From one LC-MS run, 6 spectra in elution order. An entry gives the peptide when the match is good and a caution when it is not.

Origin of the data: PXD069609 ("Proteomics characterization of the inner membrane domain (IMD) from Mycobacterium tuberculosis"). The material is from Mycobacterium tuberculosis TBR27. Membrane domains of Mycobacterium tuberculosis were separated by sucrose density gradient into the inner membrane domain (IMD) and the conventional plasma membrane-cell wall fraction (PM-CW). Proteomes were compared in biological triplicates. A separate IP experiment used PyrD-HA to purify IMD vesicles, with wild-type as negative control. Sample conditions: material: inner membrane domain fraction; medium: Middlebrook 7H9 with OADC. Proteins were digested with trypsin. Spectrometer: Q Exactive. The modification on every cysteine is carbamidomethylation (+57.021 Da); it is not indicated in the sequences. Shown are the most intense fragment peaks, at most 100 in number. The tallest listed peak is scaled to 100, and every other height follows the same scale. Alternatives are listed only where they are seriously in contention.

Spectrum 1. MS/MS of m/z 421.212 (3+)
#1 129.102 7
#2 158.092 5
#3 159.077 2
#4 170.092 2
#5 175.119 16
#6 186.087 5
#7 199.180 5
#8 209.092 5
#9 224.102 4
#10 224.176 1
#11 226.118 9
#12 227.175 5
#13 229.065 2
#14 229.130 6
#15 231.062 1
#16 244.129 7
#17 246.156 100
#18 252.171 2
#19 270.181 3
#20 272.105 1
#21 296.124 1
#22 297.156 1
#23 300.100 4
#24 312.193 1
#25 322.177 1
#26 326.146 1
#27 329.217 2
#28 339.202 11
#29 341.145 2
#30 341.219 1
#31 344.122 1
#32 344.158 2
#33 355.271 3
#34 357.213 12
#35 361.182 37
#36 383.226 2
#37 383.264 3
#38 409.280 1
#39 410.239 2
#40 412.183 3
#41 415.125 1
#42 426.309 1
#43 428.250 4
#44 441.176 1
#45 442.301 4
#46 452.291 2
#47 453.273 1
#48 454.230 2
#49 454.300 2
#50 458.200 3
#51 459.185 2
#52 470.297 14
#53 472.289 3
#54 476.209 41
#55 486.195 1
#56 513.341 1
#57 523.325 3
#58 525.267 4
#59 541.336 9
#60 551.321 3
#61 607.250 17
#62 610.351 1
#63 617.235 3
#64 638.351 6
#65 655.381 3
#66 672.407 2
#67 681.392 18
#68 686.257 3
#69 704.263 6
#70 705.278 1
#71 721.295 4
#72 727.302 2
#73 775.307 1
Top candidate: DKLLANMDDAR (0.99)
Peak assignments:
| m/z | ion |
|---|---|
| 246.156 | y2 |
| 476.209 | y4 |
| 361.182 | y3 |
| 607.250 | y5 |
| 175.119 | y1 |
| 470.297 | b4 |
| 357.213 | b3 |
| 339.202 | b3-H2O |
| 226.118 | b2-H2O |
| 541.336 | b5 |
| 244.129 | b2 |
| 704.263 | y6-NH3 |
| 638.351 | b6-NH3 |
| 229.130 | y2-NH3 |
| 158.092 | y1-NH3 |
| 227.175 | internal LL |
| 199.180 | internal LL-CO |
| 186.087 | internal AN |
| 721.295 | y6 |
| 442.301 | a4 |
| 458.200 | y4-H2O |
| 355.271 | internal KLL |
| 523.325 | b5-H2O |
| 655.381 | b6 |
| 329.217 | a3 |
| 344.158 | y3-NH3 |
| 459.185 | y4-NH3 |
| 452.291 | b4-H2O |
| 426.309 | internal KLLA |
| 775.307 | y7-NH3 |
| 231.062 | internal DD |
| 453.273 | b4-NH3 |
| 705.278 | y6-NH3 isotope |
| 513.341 | a5 |

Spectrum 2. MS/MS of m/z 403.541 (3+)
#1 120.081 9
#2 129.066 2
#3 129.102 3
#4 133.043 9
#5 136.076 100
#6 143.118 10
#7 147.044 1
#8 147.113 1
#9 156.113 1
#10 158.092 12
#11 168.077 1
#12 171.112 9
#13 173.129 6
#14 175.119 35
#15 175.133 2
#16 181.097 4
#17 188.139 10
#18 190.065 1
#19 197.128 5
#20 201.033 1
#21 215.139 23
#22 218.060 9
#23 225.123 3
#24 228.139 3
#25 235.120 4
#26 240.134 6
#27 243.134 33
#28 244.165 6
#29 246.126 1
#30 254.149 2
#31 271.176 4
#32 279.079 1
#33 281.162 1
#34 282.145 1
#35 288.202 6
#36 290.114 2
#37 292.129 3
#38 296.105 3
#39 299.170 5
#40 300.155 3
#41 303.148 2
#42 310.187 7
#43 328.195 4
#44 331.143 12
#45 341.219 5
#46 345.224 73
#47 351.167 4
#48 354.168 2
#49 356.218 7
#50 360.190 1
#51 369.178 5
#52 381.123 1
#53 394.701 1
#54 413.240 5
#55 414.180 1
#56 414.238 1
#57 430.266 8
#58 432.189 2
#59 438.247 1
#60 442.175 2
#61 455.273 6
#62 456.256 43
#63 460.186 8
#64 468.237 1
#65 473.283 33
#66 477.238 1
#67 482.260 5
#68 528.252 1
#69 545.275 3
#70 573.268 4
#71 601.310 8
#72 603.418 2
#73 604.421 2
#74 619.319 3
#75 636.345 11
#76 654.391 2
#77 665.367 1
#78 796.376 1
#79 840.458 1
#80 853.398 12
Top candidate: IEIGCYQGLR (0.99)
Peak assignments:
| m/z | ion |
|---|---|
| 136.076 | imm Y |
| 345.224 | y3 |
| 456.256 | y4-NH3 |
| 175.119 | y1 |
| 243.134 | b2 |
| 473.283 | y4 |
| 215.139 | a2 |
| 158.092 | y1-NH3 |
| 331.143 | internal IGC |
| 853.398 | y7 |
| 636.345 | y5 |
| 143.118 | internal IG-CO |
| 133.043 | imm C(cam) |
| 218.060 | internal GC |
| 171.112 | internal IG |
| 460.186 | internal EIGC |
| 356.218 | b3 |
| 455.273 | y4-H2O |
| 288.202 | y2 |
| 413.240 | b4 |
| 299.170 | internal QGL |
| 328.195 | y3-NH3 |
| 573.268 | b5 |
| 271.176 | y2-NH3 |
| 619.319 | y5-NH3 |
| 545.275 | a5 |
| 292.129 | internal YQ |
| 225.123 | b2-H2O |
| 300.155 | internal EIG |
| 381.123 | internal GCY |
| 282.145 | internal EIG-H2O |
| 190.065 | internal GC-CO |
| 796.376 | y6 |
| 414.238 | b4 isotope |

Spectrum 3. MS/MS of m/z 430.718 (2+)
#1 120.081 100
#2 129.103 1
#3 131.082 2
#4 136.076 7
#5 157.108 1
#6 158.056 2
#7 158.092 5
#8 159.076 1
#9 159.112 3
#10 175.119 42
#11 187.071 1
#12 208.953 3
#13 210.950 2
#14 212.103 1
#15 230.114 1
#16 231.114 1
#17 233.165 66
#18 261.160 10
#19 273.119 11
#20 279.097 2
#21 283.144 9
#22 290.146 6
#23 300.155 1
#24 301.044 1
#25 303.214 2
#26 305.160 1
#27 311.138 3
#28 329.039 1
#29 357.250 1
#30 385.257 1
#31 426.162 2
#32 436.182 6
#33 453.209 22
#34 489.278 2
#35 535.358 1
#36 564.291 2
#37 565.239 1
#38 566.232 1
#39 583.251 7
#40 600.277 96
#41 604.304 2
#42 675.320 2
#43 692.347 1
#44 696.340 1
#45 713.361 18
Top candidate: [+42.0106]-M[+15.9949]APAIGSR (0.60)
Peak assignments:
| m/z | ion |
|---|---|
| 175.119 | y1 |
| 158.092 | y1-NH3 |
| 157.108 | y1-H2O |

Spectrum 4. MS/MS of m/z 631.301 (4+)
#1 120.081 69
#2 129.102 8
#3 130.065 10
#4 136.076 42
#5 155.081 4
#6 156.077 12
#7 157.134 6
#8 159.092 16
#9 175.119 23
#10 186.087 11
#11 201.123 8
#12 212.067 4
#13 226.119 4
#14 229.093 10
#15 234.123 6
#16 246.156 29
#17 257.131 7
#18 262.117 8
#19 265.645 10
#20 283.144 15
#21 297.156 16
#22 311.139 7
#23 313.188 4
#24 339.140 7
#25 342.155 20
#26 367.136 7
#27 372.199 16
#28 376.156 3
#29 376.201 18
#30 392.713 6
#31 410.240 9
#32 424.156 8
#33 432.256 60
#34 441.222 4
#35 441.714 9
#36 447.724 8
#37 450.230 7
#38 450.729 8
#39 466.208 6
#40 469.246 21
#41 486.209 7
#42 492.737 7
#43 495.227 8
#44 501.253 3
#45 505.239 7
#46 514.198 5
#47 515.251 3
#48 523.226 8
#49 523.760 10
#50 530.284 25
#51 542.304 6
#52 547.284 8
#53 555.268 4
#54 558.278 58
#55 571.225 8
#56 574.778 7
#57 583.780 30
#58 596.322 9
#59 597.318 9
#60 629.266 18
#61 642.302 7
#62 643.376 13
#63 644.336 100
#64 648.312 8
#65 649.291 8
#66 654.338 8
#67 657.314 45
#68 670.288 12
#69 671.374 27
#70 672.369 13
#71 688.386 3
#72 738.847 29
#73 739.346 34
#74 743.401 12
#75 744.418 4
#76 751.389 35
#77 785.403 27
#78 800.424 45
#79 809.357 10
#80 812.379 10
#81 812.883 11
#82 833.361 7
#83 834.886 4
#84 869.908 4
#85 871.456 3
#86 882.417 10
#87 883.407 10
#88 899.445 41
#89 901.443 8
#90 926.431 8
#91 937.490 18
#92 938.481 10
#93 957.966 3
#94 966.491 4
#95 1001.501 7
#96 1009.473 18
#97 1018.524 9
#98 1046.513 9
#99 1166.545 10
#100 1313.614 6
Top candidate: RTNWLNNFYFGGDHGVPDSVAR (0.99)
Peak assignments:
| m/z | ion |
|---|---|
| 644.336 | y6 |
| 120.081 | imm F |
| 432.256 | y4 |
| 558.278 | b4 |
| 800.424 | y8 |
| 657.314 | y13++ |
| 136.076 | imm Y |
| 899.445 | b7 |
| 739.346 | y14++ isotope |
| 583.780 | y12++ |
| 738.847 | y14++ |
| 246.156 | y2 |
| 785.403 | b6 |
| 530.284 | a4 |
| 175.119 | y1 |
| 469.246 | y9++ |
| 937.490 | y9 |
| 372.199 | b3 |
| 159.092 | imm W |
| 283.144 | internal FY-CO |
| 743.401 | y7 |
| 812.883 | y15++ isotope |
| 938.481 | y9 isotope |
| 1166.545 | y12 |
| 812.379 | y15++ |
| 882.417 | b7-NH3 |
| 229.093 | internal NN |
| 523.760 | b8++ |
| 883.407 | b7-NH3 isotope |
| 1046.513 | b8 |
| 1018.524 | a8 |
| 441.714 | b7-NH3++ |
| 262.117 | internal NF |
| 648.312 | y13-H2O++ |
| 654.338 | b5-NH3 |
| 926.431 | y17++ |
| 547.284 | y5 |
| 311.139 | internal FY |
| 574.778 | y12-H2O++ |
| 450.230 | b7++ |
| 367.136 | internal GGDH |
| 234.123 | internal NF-CO |
| 1313.614 | y13 |
| 555.268 | y11++ |
| 441.222 | b7-H2O++ |
| 376.156 | internal NNF |
| 871.456 | a7 |
| 515.251 | b8-NH3++ |

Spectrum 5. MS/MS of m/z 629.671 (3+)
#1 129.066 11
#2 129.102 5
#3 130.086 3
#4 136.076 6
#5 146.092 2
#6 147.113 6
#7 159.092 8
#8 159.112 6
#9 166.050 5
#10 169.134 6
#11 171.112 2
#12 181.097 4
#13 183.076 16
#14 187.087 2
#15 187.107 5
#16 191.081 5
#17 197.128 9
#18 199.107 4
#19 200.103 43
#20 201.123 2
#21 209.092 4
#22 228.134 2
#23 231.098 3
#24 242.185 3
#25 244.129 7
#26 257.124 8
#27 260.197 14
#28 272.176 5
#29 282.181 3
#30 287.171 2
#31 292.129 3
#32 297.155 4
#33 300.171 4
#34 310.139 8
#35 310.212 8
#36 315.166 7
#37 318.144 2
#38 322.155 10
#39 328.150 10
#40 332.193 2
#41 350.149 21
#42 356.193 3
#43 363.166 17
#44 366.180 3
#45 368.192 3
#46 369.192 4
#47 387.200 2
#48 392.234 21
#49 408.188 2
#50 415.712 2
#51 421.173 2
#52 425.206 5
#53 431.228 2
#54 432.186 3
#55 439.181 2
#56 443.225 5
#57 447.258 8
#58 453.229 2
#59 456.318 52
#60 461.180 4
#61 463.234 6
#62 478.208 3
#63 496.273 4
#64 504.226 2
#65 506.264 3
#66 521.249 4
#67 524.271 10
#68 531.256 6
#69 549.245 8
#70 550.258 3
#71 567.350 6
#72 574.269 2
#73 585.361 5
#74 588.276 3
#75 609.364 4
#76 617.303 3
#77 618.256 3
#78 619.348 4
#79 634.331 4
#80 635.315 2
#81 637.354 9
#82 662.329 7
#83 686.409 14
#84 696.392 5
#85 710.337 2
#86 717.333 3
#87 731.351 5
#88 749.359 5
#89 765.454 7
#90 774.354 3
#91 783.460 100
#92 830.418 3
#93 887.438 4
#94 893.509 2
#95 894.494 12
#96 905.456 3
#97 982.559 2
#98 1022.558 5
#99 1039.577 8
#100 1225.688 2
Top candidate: AQYWLSVGAQPTEPVLK (0.99)
Peak assignments:
| m/z | ion |
|---|---|
| 783.460 | y7 |
| 456.318 | y4 |
| 200.103 | b2 |
| 350.149 | internal YW |
| 392.234 | y7++ |
| 363.166 | b3 |
| 183.076 | b2-NH3 |
| 686.409 | y6 |
| 260.197 | y2 |
| 894.494 | y8-NH3 |
| 129.066 | internal GA |
| 328.150 | internal PTE |
| 524.271 | internal PTEPV |
| 322.155 | internal YW-CO |
| 637.354 | internal PTEPVL |
| 197.128 | internal PV |
| 310.139 | internal PTE-H2O |
| 447.258 | y8-H2O++ |
| 549.245 | b4 |
| 310.212 | internal PVL |
| 1039.577 | y10 |
| 159.092 | imm W |
| 257.124 | internal GAQ |
| 765.454 | y7-H2O |
| 244.129 | internal SVG |
| 662.329 | b5 |
| 315.166 | internal SVGA |
| 169.134 | internal PV-CO |
| 159.112 | internal SV-CO |
| 567.350 | y5-H2O |
| 136.076 | imm Y |
| 147.113 | y1 |
| 463.234 | internal YWL |
| 749.359 | b6 |
| 425.206 | internal PTEP |
| 272.176 | internal WL-CO |
| 585.361 | y5 |
| 731.351 | b6-H2O |
| 187.107 | internal SV |
| 129.102 | y1-H2O |
| 1022.558 | y10-NH3 |
| 181.097 | internal PT-H2O |
| 887.438 | b8-H2O |
| 521.249 | a4 |
| 369.192 | internal WLS-H2O |
| 634.331 | a5 |
| 300.171 | internal WL |
| 199.107 | internal PT |
| 297.155 | internal AQP |
| 550.258 | internal YWLS |
| 242.185 | y2-H2O |
| 130.086 | y1-NH3 |
| 356.193 | internal VGAQ |
| 905.456 | b8 |
| 292.129 | internal QY |
| 478.208 | internal QYW |
| 231.098 | internal TE |
| 830.418 | b7-H2O |
| 893.509 | y8-H2O |
| 1225.688 | y12 |
| 228.134 | internal VGA |
| 171.112 | internal PT-CO |
| 387.200 | internal WLS |
| 201.123 | internal LS |
| 982.559 | y9 |

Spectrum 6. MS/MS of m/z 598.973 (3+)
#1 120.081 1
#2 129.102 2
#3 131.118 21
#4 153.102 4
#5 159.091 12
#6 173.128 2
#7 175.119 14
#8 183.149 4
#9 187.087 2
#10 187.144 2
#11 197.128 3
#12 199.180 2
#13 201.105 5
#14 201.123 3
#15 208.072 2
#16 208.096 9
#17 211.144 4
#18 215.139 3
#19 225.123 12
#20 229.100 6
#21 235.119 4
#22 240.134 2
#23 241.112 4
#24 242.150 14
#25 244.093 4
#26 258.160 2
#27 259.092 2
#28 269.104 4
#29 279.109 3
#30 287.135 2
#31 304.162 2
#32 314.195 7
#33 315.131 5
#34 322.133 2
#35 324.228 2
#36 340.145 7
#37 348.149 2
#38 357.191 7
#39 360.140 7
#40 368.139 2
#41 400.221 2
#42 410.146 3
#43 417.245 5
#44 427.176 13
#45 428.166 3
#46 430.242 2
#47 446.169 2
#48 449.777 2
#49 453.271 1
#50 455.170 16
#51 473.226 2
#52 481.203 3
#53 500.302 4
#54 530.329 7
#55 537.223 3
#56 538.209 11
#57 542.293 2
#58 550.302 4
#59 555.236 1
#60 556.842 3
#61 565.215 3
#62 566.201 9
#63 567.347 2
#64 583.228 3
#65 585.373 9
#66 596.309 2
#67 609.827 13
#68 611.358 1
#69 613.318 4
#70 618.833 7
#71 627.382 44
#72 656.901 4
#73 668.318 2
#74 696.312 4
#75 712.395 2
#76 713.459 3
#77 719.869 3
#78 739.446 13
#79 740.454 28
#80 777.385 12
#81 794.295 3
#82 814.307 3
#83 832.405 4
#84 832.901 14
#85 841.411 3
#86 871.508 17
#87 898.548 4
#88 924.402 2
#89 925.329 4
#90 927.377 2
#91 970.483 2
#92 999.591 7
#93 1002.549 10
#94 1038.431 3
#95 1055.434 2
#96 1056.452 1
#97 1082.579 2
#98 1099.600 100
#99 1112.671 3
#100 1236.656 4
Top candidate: LQDAMHPMMLPLLER (0.99)
Peak assignments:
| m/z | ion |
|---|---|
| 1099.600 | y9 |
| 627.382 | y5 |
| 871.508 | y7 |
| 455.170 | internal DAMH |
| 832.901 | y14-NH3++ |
| 175.119 | y1 |
| 242.150 | b2 |
| 609.827 | y10-H2O++ |
| 777.385 | y13++ |
| 225.123 | b2-NH3 |
| 1002.549 | y8 |
| 314.195 | y5++ |
| 530.329 | y4 |
| 618.833 | y10++ |
| 360.140 | internal PMM |
| 340.145 | internal AMH |
| 229.100 | internal PM |
| 417.245 | y3 |
| 201.105 | internal PM-CO |
| 315.131 | internal QDA |
| 269.104 | internal MH |
| 832.405 | y14-H2O++ |
| 211.144 | internal LP |
| 1236.656 | y10 |
| 550.302 | y9++ |
| 244.093 | internal QD |
| 183.149 | internal LP-CO |
| 235.119 | internal HP |
| 241.112 | internal MH-CO |
| 696.312 | b6 |
| 719.869 | y12++ |
| 841.411 | y14++ |
| 304.162 | y2 |
| 473.226 | internal PMML |
| 287.135 | y2-NH3 |
| 1082.579 | y9-NH3 |
| 400.221 | y3-NH3 |
| 324.228 | internal LPL |
| 668.318 | a6 |
| 446.169 | internal QDAM |
| 924.402 | b8 |
| 453.271 | internal PLLE |